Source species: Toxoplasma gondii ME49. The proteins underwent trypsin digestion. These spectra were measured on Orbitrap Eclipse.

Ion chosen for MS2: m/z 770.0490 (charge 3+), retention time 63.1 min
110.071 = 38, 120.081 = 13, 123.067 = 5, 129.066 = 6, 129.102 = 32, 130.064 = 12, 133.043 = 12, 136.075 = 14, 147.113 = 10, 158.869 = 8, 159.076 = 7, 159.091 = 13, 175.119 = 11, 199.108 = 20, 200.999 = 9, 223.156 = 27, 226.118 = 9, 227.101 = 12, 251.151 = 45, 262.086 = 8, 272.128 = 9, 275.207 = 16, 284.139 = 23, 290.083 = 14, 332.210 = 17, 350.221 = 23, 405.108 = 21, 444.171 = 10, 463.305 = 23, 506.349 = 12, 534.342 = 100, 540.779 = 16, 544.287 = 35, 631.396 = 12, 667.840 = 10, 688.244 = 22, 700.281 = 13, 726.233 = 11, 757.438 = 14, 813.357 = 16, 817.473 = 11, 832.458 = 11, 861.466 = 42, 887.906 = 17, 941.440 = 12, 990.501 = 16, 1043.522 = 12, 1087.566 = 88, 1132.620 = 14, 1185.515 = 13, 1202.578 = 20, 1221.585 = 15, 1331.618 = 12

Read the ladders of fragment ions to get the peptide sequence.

With a charge of 3+, the precursor at m/z 770.0490 amounts to 2307.125 Da as a neutral molecule.

Start at 19.018 (water plus a proton) and follow the y series from the C-terminus:
y1 147.113: +128.095 = K
y2 275.207: +128.094 = K
y? 861.466: +586.259 = a gap (residues unknown)
y? 990.501: +129.035 = E
y? 1087.566: +97.065 = P
y? 1202.578: +115.012 = D
y? 1331.618: +129.040 = E
Subtracting the last y ion from MH+: 976.51 = a gap (residues unknown)

Series: b; read from: N-terminus; start: a proton (1.007):
b2 251.151: +250.144 = maybe H + L/I; order not shown
b3 350.221: +99.070 = V
b4 463.305: +113.084 = L/I
b5 534.342: +71.037 = A
b6 631.396: +97.054 = P
b7 817.473: +186.077 = W
b? 1221.585: +404.112 = a gap (residues unknown)

b 817.473 plus y 1331.618 differs from the neutral mass plus two protons by 160.05 = C(+57.02)

Putting the steps together: <250.144>VLAPWC[+57.0215]EDPE<586.259>KK. This is not a full sequence. Mass does not tell L from I, so L stands for either.

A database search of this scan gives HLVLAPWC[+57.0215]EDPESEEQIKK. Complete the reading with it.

250.144 Da is HL, whose residues add up to 250.143.
586.259 Da is SEEQI, whose residues add up to 586.260.
Calculated mass 2307.121 Da; observed 2307.125 Da.

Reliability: 99%
Assignments: {"534.342": "b5", "1087.566": "y9", "251.151": "b2", "861.466": "y7", "110.071": "immonium H", "544.287": "y9^2", "129.102": "y1-H2O", "223.156": "a2", "284.139": "int. PW", "463.305": "b4", "350.221": "b3", "688.244": "int. PWC[+57.0215]ED", "405.108": "int. C[+57.0215]ED", "1202.578": "y10", "199.108": "int. PE-CO", "332.210": "b3-H2O", "887.906": "y14^2", "275.207": "y2", "990.501": "y8", "1221.585": "b10", "290.083": "int. C[+57.0215]E", "700.281": "int. PESEEQ", "159.091": "immonium W", "506.349": "a5", "227.101": "int. PE", "1331.618": "y11", "133.043": "immonium C(cam)", "631.396": "b6", "817.473": "b7", "444.171": "int. PWC[+57.0215]", "147.113": "y1", "262.086": "int. C[+57.0215]E-CO"}